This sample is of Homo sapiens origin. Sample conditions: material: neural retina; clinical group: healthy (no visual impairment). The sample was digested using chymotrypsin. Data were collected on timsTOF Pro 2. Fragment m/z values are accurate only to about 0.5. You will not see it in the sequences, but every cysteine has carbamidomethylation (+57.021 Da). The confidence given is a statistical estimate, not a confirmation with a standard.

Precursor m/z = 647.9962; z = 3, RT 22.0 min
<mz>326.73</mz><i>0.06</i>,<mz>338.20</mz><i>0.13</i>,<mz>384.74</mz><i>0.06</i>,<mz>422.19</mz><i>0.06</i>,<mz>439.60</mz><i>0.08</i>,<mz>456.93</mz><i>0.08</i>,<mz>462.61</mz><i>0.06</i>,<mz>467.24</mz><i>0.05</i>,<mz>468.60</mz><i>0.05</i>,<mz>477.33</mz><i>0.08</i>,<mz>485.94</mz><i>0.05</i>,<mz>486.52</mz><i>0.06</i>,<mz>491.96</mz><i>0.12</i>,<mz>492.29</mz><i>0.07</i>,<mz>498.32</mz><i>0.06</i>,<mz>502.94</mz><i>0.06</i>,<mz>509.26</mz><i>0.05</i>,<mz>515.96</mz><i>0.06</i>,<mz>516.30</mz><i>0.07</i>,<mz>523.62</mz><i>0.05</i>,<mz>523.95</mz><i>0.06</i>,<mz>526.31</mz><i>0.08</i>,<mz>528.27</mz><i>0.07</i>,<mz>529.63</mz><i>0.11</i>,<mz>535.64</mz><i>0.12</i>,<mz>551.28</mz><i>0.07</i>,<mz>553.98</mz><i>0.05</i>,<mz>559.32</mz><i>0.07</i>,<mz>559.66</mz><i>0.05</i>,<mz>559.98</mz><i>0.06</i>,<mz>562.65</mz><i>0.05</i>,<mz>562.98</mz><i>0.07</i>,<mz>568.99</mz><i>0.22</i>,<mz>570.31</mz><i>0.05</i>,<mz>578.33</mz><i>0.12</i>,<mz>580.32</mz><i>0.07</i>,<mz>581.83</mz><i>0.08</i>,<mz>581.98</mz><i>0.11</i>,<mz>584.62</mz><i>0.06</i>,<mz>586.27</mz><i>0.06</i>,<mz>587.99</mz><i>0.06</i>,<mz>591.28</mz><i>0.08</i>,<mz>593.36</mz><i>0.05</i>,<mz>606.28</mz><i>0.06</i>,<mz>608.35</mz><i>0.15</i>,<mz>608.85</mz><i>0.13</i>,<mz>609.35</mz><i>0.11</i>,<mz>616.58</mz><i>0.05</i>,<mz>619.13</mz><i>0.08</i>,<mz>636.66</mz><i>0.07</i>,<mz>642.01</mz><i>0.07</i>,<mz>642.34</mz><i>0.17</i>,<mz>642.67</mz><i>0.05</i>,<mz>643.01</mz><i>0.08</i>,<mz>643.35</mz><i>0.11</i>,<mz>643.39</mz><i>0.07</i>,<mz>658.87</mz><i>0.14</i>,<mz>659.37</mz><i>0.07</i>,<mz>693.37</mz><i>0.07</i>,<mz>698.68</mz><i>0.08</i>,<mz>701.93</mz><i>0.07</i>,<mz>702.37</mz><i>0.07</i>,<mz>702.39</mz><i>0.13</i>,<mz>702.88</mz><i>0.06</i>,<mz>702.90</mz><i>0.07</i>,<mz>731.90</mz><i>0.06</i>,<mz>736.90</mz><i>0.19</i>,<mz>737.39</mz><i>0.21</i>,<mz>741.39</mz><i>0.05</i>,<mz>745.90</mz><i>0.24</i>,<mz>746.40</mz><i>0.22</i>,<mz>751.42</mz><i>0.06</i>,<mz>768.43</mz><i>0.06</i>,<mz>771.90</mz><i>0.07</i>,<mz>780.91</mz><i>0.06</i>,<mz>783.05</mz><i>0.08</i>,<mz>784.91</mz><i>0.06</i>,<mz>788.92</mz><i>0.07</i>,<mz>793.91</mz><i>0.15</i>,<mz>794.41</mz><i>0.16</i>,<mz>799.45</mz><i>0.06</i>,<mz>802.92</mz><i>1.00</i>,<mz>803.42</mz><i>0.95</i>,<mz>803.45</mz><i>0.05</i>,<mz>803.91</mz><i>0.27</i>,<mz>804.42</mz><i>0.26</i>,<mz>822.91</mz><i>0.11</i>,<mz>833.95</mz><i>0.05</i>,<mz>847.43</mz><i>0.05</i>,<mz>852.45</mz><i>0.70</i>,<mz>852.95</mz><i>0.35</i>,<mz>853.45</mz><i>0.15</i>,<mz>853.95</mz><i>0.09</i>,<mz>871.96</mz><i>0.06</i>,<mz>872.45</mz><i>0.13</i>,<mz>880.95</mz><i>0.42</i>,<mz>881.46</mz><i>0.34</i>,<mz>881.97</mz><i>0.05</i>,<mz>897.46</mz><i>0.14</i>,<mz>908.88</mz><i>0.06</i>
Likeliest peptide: MTKDGRISVAGVTSSNVGY
Match confidence: 0.90
Share of listed intensity explained: 28%; Backbone bonds with an ion: 6 of 18; From protein: Aspartate aminotransferase, mitochondrial (GOT2, P00505); Organism: Homo sapiens; Stretches of unproven order: M1-T13
Labelled peaks:
mz,ion
338.20,y3
658.87,b13^2
702.39,b14^2
745.90,b15^2
802.92,b16^2
852.45,b17^2
880.95,b18^2
736.90,b15-H2O^2
793.91,b16-H2O^2
608.35,b12^2 or y6-H2O
642.34,prec-H2O^3